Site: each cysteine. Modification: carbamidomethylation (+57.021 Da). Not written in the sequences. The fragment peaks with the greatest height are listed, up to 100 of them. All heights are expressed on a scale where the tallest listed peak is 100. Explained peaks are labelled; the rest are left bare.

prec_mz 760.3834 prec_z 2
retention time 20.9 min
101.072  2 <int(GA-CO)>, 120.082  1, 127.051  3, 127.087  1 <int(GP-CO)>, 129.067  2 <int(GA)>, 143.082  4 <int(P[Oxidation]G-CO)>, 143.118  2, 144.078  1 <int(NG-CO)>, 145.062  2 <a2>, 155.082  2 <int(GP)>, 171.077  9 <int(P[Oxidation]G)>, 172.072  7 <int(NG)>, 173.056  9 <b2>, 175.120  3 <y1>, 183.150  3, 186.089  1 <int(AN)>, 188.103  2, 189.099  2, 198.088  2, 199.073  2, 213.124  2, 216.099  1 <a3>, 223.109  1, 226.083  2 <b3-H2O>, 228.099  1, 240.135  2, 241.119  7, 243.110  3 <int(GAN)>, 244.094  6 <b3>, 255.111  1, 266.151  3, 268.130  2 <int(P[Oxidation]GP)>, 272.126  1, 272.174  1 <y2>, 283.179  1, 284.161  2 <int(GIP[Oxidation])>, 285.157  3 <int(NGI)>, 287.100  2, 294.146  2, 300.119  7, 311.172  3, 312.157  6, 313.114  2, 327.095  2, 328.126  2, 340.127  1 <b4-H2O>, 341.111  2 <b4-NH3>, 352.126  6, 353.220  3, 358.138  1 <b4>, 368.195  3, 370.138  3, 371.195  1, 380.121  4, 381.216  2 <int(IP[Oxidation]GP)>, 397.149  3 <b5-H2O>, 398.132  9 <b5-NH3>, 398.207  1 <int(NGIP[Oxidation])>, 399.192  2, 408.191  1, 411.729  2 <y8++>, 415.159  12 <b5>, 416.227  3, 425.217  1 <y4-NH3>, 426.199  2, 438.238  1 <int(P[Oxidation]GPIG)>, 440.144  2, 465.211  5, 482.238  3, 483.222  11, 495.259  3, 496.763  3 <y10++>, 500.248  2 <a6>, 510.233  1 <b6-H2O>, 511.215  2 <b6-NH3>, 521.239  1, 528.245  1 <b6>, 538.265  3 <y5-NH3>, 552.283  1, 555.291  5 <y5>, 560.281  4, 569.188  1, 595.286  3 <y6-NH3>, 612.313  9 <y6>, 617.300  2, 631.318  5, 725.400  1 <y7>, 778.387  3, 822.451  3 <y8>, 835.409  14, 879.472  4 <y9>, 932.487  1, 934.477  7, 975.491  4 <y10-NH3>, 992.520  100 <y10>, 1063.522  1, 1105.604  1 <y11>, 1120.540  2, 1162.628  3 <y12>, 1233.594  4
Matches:
  DGANGIP[Oxidation]GPIGP[Oxidation]P[Oxidation]GPR (70%)
  other (30%)
Precursor neutral mass: 1518.752 Da

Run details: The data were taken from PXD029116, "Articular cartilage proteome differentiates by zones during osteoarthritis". The sample material stems from Homo sapiens. Recorded for this sample: material: articular cartilage; extract: superficial zone. Proteolysis: trypsin. Run on Q Exactive.